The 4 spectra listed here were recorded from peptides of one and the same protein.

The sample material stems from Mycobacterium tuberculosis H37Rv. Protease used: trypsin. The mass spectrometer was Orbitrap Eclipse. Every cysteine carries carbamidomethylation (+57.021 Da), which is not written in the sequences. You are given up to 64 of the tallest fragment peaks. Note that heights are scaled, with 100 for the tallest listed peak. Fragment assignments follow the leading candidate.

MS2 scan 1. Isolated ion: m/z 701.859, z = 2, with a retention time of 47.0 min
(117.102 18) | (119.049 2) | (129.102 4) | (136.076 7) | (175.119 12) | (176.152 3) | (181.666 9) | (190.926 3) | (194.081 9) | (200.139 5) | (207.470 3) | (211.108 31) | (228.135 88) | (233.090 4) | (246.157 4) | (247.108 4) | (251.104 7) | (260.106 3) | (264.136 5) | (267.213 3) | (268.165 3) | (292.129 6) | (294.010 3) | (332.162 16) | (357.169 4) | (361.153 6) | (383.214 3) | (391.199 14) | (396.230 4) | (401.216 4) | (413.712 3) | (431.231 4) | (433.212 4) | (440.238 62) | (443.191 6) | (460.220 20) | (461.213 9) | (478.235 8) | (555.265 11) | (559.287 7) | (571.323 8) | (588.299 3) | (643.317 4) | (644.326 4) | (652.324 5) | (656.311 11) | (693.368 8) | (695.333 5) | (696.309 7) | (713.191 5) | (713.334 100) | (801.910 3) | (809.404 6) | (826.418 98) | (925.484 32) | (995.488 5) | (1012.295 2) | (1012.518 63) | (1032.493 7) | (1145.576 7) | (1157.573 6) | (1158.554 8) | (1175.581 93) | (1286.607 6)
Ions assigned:
y1+	175.119
y2+	246.157
y3+	383.214
y4+	440.238
y5+	555.265
y6+	656.311
y7+	713.334
y7++	357.169
y8+	826.418
y8++	413.712
y9+	925.484
y10+	1012.518
y11+	1175.581
y11++	588.299
y12++	652.324
b2+	228.135
b3+	391.199
b4+	478.235
y7-NH3+	696.309
y10-NH3+	995.488
y11-NH3+	1158.554
y12-NH3+	1286.607
y12-H2O++	643.317
b2-NH3+	211.108
b4-H2O+	460.220
b5-H2O+	559.287
a2+	200.139
YS-H2O internal	233.090
YS internal	251.104
QY-CO internal	264.136
QY internal	292.129
imm(Y)	136.076
Candidate: VQYSVIGTDGHAR, high, 99%

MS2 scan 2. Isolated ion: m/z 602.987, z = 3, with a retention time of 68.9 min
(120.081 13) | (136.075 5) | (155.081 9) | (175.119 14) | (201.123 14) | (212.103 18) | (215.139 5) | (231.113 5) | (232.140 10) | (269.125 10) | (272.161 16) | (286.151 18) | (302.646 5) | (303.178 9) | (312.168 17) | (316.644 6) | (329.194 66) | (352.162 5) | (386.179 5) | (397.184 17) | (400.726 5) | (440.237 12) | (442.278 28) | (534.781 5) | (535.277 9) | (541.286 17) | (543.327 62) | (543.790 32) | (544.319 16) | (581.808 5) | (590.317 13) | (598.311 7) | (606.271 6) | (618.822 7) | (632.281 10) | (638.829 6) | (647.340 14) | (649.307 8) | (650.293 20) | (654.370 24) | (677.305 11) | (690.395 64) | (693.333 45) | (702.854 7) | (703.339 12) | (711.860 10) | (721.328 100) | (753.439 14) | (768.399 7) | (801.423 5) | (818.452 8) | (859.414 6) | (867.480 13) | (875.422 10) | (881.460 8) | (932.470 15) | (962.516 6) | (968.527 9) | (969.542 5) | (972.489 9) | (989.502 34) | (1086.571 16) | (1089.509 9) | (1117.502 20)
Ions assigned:
y1+	175.119
y2+	232.140
y3+	303.178
y4+	440.237
y5+	541.286
y6+	654.370
y7+	753.439
y8+	867.480
y9+	968.527
y11++	590.317
y12++	618.822
y13++	647.340
y14++	711.860
y15++	768.399
b3+	272.161
y3-NH3+	286.151
y11-NH3++	581.808
y13-NH3++	638.829
y14-H2O++	702.854
GGP internal	212.103
GPN internal	269.125
Candidate: TGIIEGGPNTNVLTHAGR, high, 99%
Likely also present: DRNYTAPGGGQFTLPGR/3 at m/z 602.97, with y3+ 329.194, b3+ 386.179, y4+ 442.278, y5+ 543.327, b5+ 650.293, y6+ 690.395, b6+ 721.328, y7+ 818.452, y11+ 1086.571, b11+ 1117.502

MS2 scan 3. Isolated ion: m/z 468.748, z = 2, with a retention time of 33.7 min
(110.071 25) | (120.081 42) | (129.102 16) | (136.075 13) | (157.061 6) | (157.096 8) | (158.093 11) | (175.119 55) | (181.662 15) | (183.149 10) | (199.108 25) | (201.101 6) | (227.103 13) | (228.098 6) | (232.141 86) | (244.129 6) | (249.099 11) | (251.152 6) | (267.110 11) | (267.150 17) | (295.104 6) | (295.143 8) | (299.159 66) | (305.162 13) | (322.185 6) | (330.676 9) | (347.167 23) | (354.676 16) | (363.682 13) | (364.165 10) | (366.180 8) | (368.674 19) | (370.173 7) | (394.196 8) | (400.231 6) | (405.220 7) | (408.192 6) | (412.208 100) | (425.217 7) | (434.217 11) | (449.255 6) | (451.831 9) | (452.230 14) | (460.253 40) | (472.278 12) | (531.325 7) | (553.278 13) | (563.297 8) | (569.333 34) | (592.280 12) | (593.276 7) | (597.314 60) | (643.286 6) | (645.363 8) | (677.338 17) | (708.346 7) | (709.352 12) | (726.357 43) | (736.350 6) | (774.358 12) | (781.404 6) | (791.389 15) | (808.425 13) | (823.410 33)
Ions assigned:
y1+	175.119
y2+	232.141
y3+	347.167
y4+	460.253
y5+	597.314
y5++	299.159
y6+	726.357
y6++	363.682
y7+	823.410
y7++	412.208
y1-NH3+	158.093
y6-H2O+	708.346
y6-H2O++	354.676
a2+	183.149
PE-CO internal	199.108
PE internal	227.103
EH-H2O internal	249.099
HL internal	251.152
EH internal	267.110
PEH internal	364.165
HLD internal	366.180
imm(H)	110.071
Candidate: IPEHLDGR, high, 99%

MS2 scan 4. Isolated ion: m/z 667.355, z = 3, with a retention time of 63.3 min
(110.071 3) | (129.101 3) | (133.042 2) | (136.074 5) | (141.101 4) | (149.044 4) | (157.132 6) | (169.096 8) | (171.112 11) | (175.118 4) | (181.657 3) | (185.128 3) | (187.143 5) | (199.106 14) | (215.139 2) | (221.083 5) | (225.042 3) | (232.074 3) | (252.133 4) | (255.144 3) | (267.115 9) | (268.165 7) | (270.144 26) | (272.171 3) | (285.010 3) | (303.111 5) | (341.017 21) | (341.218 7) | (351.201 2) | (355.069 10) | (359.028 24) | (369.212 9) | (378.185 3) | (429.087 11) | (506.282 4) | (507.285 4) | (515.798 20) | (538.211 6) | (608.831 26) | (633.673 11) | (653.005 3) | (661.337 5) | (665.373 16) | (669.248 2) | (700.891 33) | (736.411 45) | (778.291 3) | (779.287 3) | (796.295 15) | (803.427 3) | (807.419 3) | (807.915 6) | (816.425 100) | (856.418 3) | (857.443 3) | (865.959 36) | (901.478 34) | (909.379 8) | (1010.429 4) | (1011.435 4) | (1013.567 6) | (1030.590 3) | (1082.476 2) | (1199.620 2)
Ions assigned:
y1+	175.118
y2+	272.171
y4+	506.282
y9+	1030.590
y9++	515.798
y11++	608.831
y12++	665.373
y13++	700.891
y14++	736.411
y15++	816.425
y16++	865.959
y17++	901.478
y18+++	633.673
b2+	199.106
b3+	270.144
b4+	369.212
y2-NH3+	255.144
y7-NH3+	803.427
y9-NH3+	1013.567
y9-NH3++	507.285
y11-NH3+	1199.620
y15-H2O++	807.419
y15-NH3++	807.915
y16-NH3++	857.443
b3-H2O+	252.133
b4-H2O+	351.201
a2+	171.112
a4+	341.218
PA-CO internal	141.101
AL-CO internal	157.132
PA internal	169.096
AL internal	185.128
CA internal	232.074
PAV internal	268.165
CAA internal	303.111
imm(H)	110.071
imm(C(cam))	133.042
Candidate: TPAVCAALGEPISARPHPR, high, 99%

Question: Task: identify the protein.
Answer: Carotenoid cleavage oxygenase (Rv0654, P9WPR5).

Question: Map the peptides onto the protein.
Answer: IPEHLDGR (36-43), TPAVCAALGEPISARPHPR (89-107), TGIIEGGPNTNVLTHAGR (108-125), VQYSVIGTDGHAR (185-197).

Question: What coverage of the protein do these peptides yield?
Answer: The peptides include 58 of the 501 residues of the protein (12%).